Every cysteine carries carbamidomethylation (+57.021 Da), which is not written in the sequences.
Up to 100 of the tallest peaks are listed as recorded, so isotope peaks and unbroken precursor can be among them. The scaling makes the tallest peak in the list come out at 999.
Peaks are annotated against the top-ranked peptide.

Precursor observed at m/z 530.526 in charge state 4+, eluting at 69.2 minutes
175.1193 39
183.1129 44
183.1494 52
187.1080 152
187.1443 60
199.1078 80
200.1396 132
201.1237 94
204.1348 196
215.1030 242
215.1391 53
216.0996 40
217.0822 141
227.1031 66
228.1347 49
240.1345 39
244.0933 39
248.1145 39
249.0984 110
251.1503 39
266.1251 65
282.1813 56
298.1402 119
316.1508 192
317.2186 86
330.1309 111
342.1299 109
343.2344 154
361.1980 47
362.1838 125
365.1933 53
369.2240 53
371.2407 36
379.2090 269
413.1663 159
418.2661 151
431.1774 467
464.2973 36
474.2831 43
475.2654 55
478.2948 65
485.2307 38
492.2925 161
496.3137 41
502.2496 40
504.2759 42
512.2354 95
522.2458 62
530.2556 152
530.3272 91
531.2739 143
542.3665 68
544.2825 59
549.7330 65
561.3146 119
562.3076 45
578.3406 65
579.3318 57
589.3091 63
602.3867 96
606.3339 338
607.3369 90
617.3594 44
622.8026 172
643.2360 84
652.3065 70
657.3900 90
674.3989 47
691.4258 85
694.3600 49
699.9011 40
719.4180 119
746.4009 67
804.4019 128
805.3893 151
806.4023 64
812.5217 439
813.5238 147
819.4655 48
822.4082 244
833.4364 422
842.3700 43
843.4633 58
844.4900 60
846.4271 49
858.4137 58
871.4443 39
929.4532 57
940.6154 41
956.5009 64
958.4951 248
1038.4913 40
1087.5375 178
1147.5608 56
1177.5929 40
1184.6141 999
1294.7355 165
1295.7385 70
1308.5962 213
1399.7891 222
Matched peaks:
343.2344,y3 +PVK
542.3665,y5 +AK
657.3900,y6 +D
843.4633,y7 +W
958.4951,y8 +D
1087.5375,y9 +E
544.2825,y9^2
1184.6141,y10 +P
266.1251,b2 +QH
379.2090,b3 +L
492.2925,b4 +L
579.3318,b5 +S
822.4082,b7 +QD
248.1145,b2-H2O
249.0984,b2-NH3
361.1980,b3-H2O
362.1838,b3-NH3
474.2831,b4-H2O
475.2654,b4-NH3
561.3146,b5-H2O
562.3076,b5-NH3
804.4019,b7-H2O
805.3893,b7-NH3
464.2973,a4
342.1299,int(PED)
643.2360,int(PEDWD)
Match: QHLLSQDLPEDWDAKPVK
Certainty: almost certain, 99%
Mods: none
Molecular formula: C95H147N25O30
Monoisotopic mass: 2118.0746 Da
Intensity explained: 33%
Cleavages seen: 12 of 17
Likely interfering peptide: LQHLNISQNEKPLALTIGK, 4+, precursor 530.06. Ions: y2 204.1348, y3 317.2186, y4 418.2661, y6 602.3867, b5 606.3339, b6 719.4180, y8 812.5217, y9 940.6154, b10 1177.5929

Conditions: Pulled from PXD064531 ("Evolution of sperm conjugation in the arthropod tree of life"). Spermatostyles microdissected from seminal vesicles, sperm removed, solubilised in Laemmli buffer, separated by SDS-PAGE into 4 slices, in-gel trypsin digestion; nanoLC C18 90 min gradient on Orbitrap Fusion Lumos, data-dependent top-20 CID MS/MS. The digesting enzyme was trypsin. Mass spectrometer: Orbitrap Fusion Lumos.